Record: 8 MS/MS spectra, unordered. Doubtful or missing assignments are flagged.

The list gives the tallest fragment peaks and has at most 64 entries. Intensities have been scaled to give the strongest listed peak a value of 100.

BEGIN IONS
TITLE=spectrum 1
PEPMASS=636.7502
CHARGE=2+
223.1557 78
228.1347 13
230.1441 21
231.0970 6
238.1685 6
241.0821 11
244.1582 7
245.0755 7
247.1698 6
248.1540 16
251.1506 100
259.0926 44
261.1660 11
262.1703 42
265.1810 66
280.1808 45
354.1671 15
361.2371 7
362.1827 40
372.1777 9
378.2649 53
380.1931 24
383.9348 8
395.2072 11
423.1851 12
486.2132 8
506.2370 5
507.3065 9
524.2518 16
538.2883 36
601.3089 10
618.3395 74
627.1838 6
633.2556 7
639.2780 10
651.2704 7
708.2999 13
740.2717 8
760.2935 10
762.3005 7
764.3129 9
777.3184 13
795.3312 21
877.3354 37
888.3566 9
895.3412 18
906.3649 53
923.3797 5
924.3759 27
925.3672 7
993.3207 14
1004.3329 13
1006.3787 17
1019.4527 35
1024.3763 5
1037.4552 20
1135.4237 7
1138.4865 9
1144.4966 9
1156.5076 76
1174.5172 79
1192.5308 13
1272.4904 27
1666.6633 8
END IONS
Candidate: HLESS(+79.97)DEDEK(+4.03) - toss-up; else HLES(+79.97)SDEDEK(+4.03) - toss-up
Measured neutral mass: 1271.486 Da
Assigned peaks, assuming the first: [(223.1557, "a2"), (251.1506, "b2"), (262.1703, "y2-H2O"), (280.1808, "y2"), (362.1827, "b3-H2O"), (380.1931, "b3"), (395.2072, "y3"), (506.2370, "y4-H2O"), (524.2518, "y4"), (639.2780, "y5"), (651.2704, "b6-H3PO4"), (708.2999, "y6-H3PO4"), (795.3312, "y7-H3PO4"), (895.3412, "b8-H3PO4"), (924.3759, "y8-H3PO4"), (993.3207, "b8"), (1004.3329, "y8-H2O"), (1037.4552, "y9-H3PO4"), (1272.4904, "precursor")]

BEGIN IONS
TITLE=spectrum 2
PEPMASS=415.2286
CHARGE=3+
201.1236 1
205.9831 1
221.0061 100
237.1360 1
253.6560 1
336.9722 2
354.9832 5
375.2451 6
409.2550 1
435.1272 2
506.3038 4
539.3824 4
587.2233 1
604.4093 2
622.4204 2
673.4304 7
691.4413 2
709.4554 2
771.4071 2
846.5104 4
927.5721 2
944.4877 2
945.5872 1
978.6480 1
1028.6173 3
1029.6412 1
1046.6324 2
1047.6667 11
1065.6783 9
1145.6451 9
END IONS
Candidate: VTVHST(+79.97)PVR(+6.02)R(+6.02) - likely; else VTVHS(+79.97)TPVR(+6.02)R(+6.02) - long shot
Measured neutral mass: 1242.664 Da
Assigned peaks, assuming the first: [(201.1236, "b2"), (539.3824, "y4"), (622.4204, "y5-H3PO4"), (709.4554, "y6-H3PO4"), (846.5104, "y7-H3PO4"), (944.4877, "y7"), (945.5872, "y8-H3PO4"), (1046.6324, "y9-H3PO4")]

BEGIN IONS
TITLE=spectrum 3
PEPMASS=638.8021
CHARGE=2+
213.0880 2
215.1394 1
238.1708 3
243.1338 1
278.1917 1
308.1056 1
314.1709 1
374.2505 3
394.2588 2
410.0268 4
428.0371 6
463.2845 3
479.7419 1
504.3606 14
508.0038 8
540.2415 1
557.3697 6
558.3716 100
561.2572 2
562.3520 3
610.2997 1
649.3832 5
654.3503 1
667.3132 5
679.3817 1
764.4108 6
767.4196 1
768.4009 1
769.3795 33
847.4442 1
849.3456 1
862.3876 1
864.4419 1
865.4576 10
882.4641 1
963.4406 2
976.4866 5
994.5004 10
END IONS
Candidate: ALETDSVS(+79.97)GVSK(+4.03) - very likely
Mods: phosphorylation on S8 and a SILAC label on K12; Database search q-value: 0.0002; Measured neutral mass: 1275.590 Da
Assigned peaks: [(238.1708, "y2"), (314.1709, "b3"), (394.2588, "y4"), (463.2845, "y5-H3PO4"), (561.2572, "y5"), (562.3520, "y6-H3PO4"), (649.3832, "y7-H3PO4"), (764.4108, "y8-H3PO4"), (862.3876, "y8"), (865.4576, "y9-H3PO4"), (963.4406, "y9"), (994.5004, "y10-H3PO4")]

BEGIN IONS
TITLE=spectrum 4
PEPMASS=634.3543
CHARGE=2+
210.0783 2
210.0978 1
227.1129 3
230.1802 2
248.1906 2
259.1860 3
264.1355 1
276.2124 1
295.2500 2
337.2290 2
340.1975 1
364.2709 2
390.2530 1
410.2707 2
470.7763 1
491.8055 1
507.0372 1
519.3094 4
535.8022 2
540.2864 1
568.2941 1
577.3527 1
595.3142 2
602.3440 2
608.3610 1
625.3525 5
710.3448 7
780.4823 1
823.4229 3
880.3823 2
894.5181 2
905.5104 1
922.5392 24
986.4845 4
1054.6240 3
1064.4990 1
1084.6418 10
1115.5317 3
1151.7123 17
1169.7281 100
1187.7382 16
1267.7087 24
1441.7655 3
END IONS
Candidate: IR(+6.02)NPFR(+6.02)GS(+79.97)PK(+4.03) - likely
Measured neutral mass: 1266.694 Da
Assigned peaks: [(230.1802, "y2-H2O"), (248.1906, "y2"), (259.1860, "b2-NH3"), (276.2124, "b2"), (390.2530, "b3"), (625.3525, "precursor-H2O^2"), (780.4823, "y7-H3PO4"), (894.5181, "y8-H3PO4"), (922.5392, "b8-H3PO4"), (1267.7087, "precursor")]

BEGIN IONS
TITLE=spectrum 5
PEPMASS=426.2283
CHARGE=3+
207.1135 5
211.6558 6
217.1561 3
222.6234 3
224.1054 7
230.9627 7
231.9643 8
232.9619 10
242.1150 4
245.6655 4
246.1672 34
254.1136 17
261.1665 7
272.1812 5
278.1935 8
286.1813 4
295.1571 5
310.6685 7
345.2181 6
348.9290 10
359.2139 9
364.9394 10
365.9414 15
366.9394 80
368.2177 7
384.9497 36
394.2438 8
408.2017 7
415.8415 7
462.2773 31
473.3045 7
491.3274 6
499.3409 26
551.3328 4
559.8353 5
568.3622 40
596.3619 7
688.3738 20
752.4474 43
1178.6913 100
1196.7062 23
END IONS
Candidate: unidentified
Measured neutral mass: 1275.663 Da

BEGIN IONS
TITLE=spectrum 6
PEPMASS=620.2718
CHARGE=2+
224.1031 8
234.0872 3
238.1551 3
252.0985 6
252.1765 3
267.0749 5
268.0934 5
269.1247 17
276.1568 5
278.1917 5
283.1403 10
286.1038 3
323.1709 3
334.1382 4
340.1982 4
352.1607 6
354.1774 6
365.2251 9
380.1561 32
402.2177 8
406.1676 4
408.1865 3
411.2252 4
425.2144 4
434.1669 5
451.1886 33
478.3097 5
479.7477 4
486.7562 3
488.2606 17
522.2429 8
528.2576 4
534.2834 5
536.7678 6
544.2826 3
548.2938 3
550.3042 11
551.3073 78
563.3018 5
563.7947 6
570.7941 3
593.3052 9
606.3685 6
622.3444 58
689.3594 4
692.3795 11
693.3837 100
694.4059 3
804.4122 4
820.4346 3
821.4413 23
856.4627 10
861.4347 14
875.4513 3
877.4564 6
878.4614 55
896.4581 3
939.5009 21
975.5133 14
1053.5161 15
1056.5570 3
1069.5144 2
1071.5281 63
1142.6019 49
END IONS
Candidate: DST(+79.97)YSQLSPR(+6.02) - likely; else DS(+79.97)TYSQLSPR(+6.02) - long shot
Measured neutral mass: 1238.529 Da
Assigned peaks, assuming the first: [(278.1917, "y2"), (286.1038, "b3-H3PO4"), (365.2251, "y3"), (478.3097, "y4"), (606.3685, "y5"), (856.4627, "y7"), (939.5009, "y8-H3PO4")]

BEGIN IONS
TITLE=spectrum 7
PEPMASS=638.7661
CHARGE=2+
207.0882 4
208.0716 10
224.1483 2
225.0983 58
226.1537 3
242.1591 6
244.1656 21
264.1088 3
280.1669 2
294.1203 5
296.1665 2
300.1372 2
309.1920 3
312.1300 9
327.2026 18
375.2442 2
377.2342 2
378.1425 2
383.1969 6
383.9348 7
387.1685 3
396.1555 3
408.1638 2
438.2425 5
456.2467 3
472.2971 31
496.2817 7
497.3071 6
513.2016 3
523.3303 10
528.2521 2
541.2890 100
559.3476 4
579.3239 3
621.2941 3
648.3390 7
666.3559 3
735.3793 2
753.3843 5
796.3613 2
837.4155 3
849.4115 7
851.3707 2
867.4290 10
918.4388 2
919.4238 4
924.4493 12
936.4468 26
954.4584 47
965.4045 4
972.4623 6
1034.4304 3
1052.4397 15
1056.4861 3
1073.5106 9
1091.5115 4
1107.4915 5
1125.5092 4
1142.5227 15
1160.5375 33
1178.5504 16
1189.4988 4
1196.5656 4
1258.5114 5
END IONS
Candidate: SHSNSST(+79.97)LSDR(+6.02) - toss-up; else SHSNSS(+79.97)TLSDR(+6.02) - long shot
Measured neutral mass: 1275.518 Da
Assigned peaks, assuming the first: [(207.0882, "b2-H2O"), (225.0983, "b2"), (294.1203, "b3-H2O"), (296.1665, "y2"), (312.1300, "b3"), (383.1969, "y3"), (408.1638, "b4-H2O"), (496.2817, "y4"), (513.2016, "b5"), (579.3239, "y5-H3PO4"), (666.3559, "y6-H3PO4"), (753.3843, "y7-H3PO4"), (796.3613, "b8-H3PO4"), (851.3707, "y7"), (867.4290, "y8-H3PO4"), (954.4584, "y9-H3PO4"), (965.4045, "y8"), (1034.4304, "y9-H2O"), (1052.4397, "y9"), (1091.5115, "y10-H3PO4"), (1189.4988, "y10")]

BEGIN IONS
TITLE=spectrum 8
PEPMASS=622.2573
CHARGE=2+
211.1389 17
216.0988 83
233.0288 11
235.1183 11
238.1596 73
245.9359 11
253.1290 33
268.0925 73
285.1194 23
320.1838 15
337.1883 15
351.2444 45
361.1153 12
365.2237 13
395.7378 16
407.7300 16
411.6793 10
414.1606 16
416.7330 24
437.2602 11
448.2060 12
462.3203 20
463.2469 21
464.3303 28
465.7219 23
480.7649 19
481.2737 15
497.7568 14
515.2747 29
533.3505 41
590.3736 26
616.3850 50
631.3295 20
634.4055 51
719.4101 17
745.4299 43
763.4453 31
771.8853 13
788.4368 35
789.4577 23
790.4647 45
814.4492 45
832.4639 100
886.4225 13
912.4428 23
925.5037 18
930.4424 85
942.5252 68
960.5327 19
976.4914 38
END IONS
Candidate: SQS(+79.97)ETS(+79.97)LLGR(+6.02) - near certain
Mods: phosphorylation on S3, phosphorylation on S6 and a heavy SILAC label on R10; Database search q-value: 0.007; Measured neutral mass: 1242.500 Da
Assigned peaks: [(216.0988, "b2"), (238.1596, "y2"), (285.1194, "b3-H3PO4"), (351.2444, "y3"), (414.1606, "b4-H3PO4"), (464.3303, "y4"), (465.7219, "y8-H3PO4^2"), (533.3505, "y5-H3PO4"), (631.3295, "y5"), (634.4055, "y6-H3PO4"), (763.4453, "y7-H3PO4"), (930.4424, "y8-H3PO4")]

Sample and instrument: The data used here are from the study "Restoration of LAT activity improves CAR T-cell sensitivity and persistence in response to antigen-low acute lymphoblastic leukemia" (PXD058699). Taxon: Homo sapiens. The study asks why CD22BBz CAR T-cells respond poorly to antigen-low leukemia, using SILAC phosphoproteomics. CD22BBz CAR Jurkat cells were co-incubated for 15 minutes with NALM6 cells expressing wild-type or low CD22. Heavy and light CAR-Jurkat cells were mixed per replicate, with label-flip in two of four replicates. Proteins were digested with trypsin. The peptides were measured on Q Exactive HF-X. Peaks come from MaxQuant's processed lists, in which most multiply charged fragments are given as 1+.